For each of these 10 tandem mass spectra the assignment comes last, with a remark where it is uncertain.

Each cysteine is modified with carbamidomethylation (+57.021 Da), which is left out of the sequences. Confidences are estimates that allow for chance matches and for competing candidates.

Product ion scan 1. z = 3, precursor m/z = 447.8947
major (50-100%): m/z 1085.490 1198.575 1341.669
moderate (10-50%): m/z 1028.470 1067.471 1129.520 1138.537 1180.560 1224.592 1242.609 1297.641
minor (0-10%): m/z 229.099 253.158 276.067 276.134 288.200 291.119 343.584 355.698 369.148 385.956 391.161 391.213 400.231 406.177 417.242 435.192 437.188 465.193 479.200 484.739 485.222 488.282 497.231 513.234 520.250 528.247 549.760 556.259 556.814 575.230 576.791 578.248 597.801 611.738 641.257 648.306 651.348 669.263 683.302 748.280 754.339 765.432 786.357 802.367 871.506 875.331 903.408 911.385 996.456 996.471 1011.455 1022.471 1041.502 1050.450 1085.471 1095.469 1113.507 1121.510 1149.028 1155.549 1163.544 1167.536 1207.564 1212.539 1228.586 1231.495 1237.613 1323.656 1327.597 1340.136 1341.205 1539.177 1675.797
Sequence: VLTPELYAELR plus a calcium ion in place of two protons (+37.947 Da), site not determined (prob. 90%)
From protein: Creatine kinase B-type (CKB, P12277)
Ions assigned: [(288.200, "y2"), (417.242, "y3"), (488.282, "y4"), (651.348, "y5"), (1028.470, "y8"), (1129.520, "y9"), (1242.609, "y10"), (578.248, "b5"), (1011.455, "y8-NH3"), (556.259, "y9-H2O++"), (1224.592, "y10-H2O"), (1341.669, "precursor")]

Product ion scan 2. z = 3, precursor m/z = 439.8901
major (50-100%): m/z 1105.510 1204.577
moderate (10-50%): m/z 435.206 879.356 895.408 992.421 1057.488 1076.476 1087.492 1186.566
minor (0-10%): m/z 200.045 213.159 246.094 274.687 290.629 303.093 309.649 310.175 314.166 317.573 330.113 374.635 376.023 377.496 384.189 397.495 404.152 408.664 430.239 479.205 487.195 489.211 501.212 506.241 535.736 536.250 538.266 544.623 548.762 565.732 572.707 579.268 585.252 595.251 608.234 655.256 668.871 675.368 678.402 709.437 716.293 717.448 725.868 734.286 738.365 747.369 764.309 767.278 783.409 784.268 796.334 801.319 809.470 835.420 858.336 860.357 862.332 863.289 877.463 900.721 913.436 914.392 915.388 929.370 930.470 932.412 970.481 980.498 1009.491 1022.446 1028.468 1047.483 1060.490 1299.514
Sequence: IVLLDSSLEYK with a calcium ion in place of two protons (+37.947 Da); the site is not settled (prob. 85%) or anything else (prob. 15%)
From protein: T-complex protein 1 subunit gamma (CCT3, P49368)
Ions assigned: [(310.175, "y2"), (764.309, "y6"), (992.421, "y8"), (1105.510, "y9"), (1204.577, "y10"), (213.159, "b2"), (1087.492, "y9-H2O"), (1186.566, "y10-H2O")]

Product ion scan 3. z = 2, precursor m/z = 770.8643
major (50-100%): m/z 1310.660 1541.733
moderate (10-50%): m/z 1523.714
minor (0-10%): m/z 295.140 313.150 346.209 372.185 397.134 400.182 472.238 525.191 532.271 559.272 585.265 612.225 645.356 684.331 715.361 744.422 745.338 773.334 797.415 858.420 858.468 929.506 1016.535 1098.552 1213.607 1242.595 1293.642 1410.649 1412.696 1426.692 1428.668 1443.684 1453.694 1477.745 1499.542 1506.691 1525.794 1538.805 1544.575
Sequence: unassigned

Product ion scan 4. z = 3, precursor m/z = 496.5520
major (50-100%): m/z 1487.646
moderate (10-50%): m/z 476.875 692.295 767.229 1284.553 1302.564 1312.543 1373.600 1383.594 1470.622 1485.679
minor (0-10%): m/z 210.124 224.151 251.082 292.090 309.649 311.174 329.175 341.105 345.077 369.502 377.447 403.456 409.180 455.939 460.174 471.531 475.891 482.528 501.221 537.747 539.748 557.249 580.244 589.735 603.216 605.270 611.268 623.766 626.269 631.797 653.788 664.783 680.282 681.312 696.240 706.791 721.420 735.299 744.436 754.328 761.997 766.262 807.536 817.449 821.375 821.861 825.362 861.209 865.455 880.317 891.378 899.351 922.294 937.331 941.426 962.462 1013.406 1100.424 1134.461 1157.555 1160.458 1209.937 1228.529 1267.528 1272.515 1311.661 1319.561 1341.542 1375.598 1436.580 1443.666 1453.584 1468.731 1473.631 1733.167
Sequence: NAGNEQDLGIQYK + a calcium ion in place of two protons (+37.947 Da) (site open) (prob. 90%)
From protein: Catenin alpha-1 (CTNNA1, P35221)
Ions assigned: [(721.420, "y6"), (1302.564, "y11"), (1373.600, "y12"), (767.229, "b7"), (880.317, "b8"), (937.331, "b9"), (1341.542, "b12"), (557.249, "y9-H2O++"), (1228.529, "y10-NH3"), (1284.553, "y11-H2O"), (1160.458, "b11-H2O"), (1487.646, "precursor")]

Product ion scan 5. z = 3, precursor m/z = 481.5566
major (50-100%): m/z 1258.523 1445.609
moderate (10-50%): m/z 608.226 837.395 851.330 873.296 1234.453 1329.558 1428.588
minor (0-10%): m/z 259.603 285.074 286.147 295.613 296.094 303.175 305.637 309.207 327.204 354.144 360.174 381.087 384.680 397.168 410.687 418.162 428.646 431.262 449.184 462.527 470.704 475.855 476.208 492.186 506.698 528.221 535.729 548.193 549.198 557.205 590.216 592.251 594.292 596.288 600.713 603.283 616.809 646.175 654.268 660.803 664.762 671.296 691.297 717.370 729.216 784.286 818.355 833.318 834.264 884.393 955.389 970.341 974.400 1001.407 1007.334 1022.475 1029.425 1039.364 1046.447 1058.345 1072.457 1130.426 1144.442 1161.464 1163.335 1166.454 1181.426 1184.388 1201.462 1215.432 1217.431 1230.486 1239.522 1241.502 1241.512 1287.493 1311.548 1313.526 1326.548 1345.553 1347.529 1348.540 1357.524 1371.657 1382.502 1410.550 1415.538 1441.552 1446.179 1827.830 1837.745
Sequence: LAPDYDALDVANK with a potassium ion in place of a proton (+37.956 Da); the site is not settled (prob. 90%)
From protein: Large ribosomal subunit protein uL23 (RPL23A, P62750)
Ions assigned: [(431.262, "y4"), (1046.447, "y9"), (1161.464, "y10"), (1258.523, "y11"), (1329.558, "y12"), (784.286, "b7"), (1029.425, "y9-NH3"), (1144.442, "y10-NH3"), (1241.502, "y11-NH3"), (1311.548, "y12-H2O")]

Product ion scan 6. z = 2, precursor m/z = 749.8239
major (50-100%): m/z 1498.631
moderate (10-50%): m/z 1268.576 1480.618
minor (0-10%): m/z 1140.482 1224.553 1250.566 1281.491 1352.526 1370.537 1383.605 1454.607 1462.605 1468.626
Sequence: DDPSQSTNVLGEAK, carrying a potassium ion in place of a proton (+37.956 Da) at an undetermined site (prob. 40%) or anything else (prob. 60%)
Ions assigned: [(1383.605, "y13"), (1281.491, "b12"), (1352.526, "b13")]

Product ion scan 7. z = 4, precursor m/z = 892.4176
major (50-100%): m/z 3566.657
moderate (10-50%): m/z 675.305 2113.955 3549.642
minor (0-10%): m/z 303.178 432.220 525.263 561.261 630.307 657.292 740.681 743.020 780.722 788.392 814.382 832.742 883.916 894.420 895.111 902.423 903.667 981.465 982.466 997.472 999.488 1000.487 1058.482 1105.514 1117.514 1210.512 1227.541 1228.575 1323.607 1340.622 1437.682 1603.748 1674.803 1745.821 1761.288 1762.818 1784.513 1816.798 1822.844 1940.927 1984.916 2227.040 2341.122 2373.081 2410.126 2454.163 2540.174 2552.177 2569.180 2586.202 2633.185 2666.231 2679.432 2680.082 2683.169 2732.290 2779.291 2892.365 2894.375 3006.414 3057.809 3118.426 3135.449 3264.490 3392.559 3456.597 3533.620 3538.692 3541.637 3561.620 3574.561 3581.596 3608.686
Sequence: ADAQQNKFNKDQQSAFYEILN[-17.0265]MPNLNEEQR (prob. 60%) or anything else (prob. 40%)
Ions assigned: [(303.178, "y2"), (432.220, "y3"), (561.261, "y4"), (675.305, "y5"), (788.392, "y6"), (902.423, "y7"), (999.488, "y8"), (1227.541, "y10"), (1340.622, "y11"), (1745.821, "y14"), (982.466, "y16++"), (1603.748, "b14"), (1984.916, "b17"), (2113.955, "b18"), (2227.040, "b19"), (743.020, "b19+++"), (780.722, "b20+++"), (2779.291, "b24"), (2892.365, "b25"), (3006.414, "b26"), (3135.449, "b27"), (3264.490, "b28"), (3392.559, "b29"), (657.292, "y5-H2O"), (981.465, "y8-H2O"), (1210.512, "y10-NH3"), (1323.607, "y11-NH3"), (1105.514, "b19-NH3++"), (1437.682, "b25-H2O++"), (3118.426, "b27-NH3"), (3566.657, "precursor")]

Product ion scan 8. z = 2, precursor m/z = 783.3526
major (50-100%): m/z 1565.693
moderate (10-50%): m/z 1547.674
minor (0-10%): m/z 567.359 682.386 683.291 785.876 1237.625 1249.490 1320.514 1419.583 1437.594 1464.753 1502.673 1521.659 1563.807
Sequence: SLTNDWEDHLAVK, carrying a potassium ion in place of a proton (+37.956 Da) at an undetermined site (prob. 40%) or anything else (prob. 60%)
Ions assigned: [(567.359, "y5"), (682.386, "y6"), (683.291, "y11++"), (1249.490, "b10"), (1320.514, "b11"), (1419.583, "b12"), (1565.693, "precursor")]

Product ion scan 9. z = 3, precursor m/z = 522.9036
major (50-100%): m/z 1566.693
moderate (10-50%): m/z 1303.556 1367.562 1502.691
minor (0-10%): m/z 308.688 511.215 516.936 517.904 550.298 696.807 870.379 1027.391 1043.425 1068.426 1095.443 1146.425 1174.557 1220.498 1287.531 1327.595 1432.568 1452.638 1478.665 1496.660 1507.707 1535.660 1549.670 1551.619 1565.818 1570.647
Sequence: AKFEELNM[+15.9949]DLFR and a calcium ion in place of two protons (+37.947 Da), position not fixed by the fragments (prob. 40%) or anything else (prob. 60%)
Ions assigned: [(550.298, "y4"), (1220.498, "y9"), (1367.562, "y10"), (870.379, "b7"), (696.807, "b11++"), (1566.693, "precursor")]

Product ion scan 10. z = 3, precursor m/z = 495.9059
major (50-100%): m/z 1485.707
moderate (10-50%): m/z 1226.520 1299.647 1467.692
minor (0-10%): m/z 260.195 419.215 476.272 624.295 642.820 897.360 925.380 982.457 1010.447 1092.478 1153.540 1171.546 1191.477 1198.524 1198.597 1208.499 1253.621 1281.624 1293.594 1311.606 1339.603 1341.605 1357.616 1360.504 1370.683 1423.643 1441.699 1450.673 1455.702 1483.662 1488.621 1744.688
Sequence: DATSKDQLISELK plus a calcium ion in place of two protons (+37.947 Da), site not determined (prob. 90%)
From protein: Golgin subfamily A member 3 (GOLGA3, Q08378)
Ions assigned: [(260.195, "y2"), (476.272, "y4"), (1198.597, "y10"), (1299.647, "y11"), (1370.683, "y12"), (897.360, "b8"), (1010.447, "b9"), (1226.520, "b11"), (1339.603, "b12"), (1281.624, "y11-H2O"), (1208.499, "b11-H2O"), (982.457, "a9"), (1198.524, "a11"), (1311.606, "a12"), (1485.707, "precursor")]

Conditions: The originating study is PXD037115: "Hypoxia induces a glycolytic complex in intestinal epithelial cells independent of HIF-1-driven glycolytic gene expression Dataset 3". The origin of the sample is Homo sapiens. The study asks how hypoxia promotes glycolysis beyond HIF-1-driven transcription of glycolytic enzymes. Rate-limiting glycolytic enzymes were immunoprecipitated from Caco-2 intestinal epithelial cells kept in normoxia or hypoxia (1% O2), and their interactomes were analysed by mass spectrometry. Proteins were digested with trypsin. Note that the instrument was Q Exactive. These are deconvoluted peaks, so an ion of higher charge, the precursor included, can appear at its 1+ m/z.